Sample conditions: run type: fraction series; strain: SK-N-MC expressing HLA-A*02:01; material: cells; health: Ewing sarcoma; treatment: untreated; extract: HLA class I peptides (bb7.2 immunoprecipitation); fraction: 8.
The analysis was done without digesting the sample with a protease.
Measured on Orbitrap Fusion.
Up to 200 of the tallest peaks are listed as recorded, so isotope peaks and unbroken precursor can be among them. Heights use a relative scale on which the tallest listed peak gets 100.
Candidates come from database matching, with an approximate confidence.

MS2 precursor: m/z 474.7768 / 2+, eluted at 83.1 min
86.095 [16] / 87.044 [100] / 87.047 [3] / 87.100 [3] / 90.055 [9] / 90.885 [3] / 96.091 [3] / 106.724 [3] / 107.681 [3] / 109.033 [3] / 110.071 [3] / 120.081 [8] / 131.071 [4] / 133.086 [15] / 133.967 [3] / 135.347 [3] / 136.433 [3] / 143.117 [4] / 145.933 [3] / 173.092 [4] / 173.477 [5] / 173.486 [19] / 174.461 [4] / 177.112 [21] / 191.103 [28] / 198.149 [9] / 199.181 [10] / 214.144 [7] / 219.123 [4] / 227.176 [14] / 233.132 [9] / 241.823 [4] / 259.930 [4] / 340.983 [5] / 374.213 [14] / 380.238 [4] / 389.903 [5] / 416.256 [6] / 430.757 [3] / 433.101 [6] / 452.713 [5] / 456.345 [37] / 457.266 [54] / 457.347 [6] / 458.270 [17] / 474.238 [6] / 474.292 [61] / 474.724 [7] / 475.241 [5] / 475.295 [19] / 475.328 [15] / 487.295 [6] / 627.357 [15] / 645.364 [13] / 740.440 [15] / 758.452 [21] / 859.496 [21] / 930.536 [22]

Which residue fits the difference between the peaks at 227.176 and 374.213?
The gap is 147.037, which matches methionine (M) with oxidation, residue mass 147.035.

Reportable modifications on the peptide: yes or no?
Yes; oxidation on M3.

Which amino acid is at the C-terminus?
Residue: alanine (A).

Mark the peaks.
86.095: Imm-L/I, 87.100: Imm-L/I iso1, 90.055: y1, 173.092: y2-H2O, 191.103: y2, 199.181: a2, 227.176: b2, 374.213: b3, 487.295: b4, 627.357: b6-H2O, 645.364: b6, 740.440: b7-H2O, 758.452: b7, 859.496: b8

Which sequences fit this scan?
IIM(ox)IGTLTA
Estimated probability: 99%

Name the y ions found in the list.
y1 and y2.